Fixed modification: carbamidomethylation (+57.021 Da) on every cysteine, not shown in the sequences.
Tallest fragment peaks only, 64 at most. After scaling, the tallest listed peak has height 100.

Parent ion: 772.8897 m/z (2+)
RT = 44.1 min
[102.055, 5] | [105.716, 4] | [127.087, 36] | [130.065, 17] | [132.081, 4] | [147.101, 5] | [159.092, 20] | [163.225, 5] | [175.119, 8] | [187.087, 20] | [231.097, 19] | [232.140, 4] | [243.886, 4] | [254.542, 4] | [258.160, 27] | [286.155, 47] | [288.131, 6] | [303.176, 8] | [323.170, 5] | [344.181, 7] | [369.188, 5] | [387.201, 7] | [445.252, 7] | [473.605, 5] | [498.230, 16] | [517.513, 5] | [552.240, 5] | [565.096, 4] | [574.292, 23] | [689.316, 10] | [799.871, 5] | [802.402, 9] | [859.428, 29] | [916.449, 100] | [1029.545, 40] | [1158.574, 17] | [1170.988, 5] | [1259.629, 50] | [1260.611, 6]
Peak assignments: 175.119 y1 +R, 232.140 y2 +G, 303.176 y3 +A, 445.252 y5 +AA, 574.292 y6 +E, 689.316 y7 +D, 802.402 y8 +L, 859.428 y9 +G, 916.449 y10 +G, 1029.545 y11 +I, 1158.574 y12 +E, 1259.629 y13 +T, 286.155 b2 +VW, 387.201 b3 +T, 369.188 b3-H2O, 498.230 b4-H2O, 258.160 a2, 231.097 internal TE, 288.131 internal WT, 344.181 internal TEI, 102.055 E immonium, 159.092 W immonium
Proposed peptide: VWTEIGGLDEAAAGR (confidence 0.99)
PTMs: none
Elemental formula: C67H105N19O23
Monoisotopic mass: 1543.7631 Da
Mass error: +1.1 ppm
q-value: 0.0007
Source protein: aspartate--tRNA ligase (Os02g0686400, Q0DYK4)
Residues: 85-99
Species: Oryza sativa

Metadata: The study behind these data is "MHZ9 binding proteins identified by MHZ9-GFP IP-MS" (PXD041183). Species of origin: Oryza sativa. Experimental condition: material: etiolated seedlings; treatment: ethylene; dose: 10 μL/L; time: 8 h ethylene, 2-day-old seedlings; extract: GFP-Trap immunoprecipitation. The proteins underwent trypsin digestion. Which instrument? Q Exactive.